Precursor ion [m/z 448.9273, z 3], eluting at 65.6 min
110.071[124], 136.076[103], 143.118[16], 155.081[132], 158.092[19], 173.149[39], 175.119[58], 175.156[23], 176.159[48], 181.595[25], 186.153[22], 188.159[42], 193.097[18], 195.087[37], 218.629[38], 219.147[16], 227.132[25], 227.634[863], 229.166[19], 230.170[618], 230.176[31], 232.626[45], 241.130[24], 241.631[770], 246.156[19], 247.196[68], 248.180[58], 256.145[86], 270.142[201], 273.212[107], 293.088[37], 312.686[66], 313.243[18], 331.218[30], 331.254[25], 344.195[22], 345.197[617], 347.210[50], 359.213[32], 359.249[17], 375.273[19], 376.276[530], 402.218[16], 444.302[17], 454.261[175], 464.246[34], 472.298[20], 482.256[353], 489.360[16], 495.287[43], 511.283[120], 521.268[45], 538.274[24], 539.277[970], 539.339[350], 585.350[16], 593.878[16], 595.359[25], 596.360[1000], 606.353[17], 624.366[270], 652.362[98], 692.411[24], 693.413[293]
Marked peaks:
  110.07 Imm-H
  136.08 Imm-Y
  155.08 int. PG
  195.09 int. HG
  230.17 intact tag
  232.63 b2-H2O++
  241.63 b2++
  270.14 b3++
  345.20 b1
  347.21 y4++
  359.25 y1-NH3
  376.28 y1
  454.26 a2
  464.25 b2-H2O
  482.26 b2
  511.28 a3
  521.27 b3-H2O
  539.28 b3
  539.34 y2
  596.36 y3
  624.37 a4
  652.36 b4
  693.41 y4
Interpretation: [TMT6plex]-DHGLPGYK[TMT6plex]
Confidence: 0.99
Alternative assignments: none
Formula: C56[13C]8H99N13[15N]2O16 | Precursor error: -0.2 ppm | Share of listed intensity explained: 76% | Backbone bonds with an ion: 7 of 7 | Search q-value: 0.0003 | Measured neutral mass: 1343.760 Da | Order taken from the database: none

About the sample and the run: The sample was sourced from Sus scrofa domesticus. Sample conditions: material: lung tissue; tmt mix: control and hydrogen sulfide inhalation lung samples; fraction: fraction 4. The digesting enzyme was trypsin. Mass spectrometer Orbitrap Fusion Lumos, fragmentation HCD.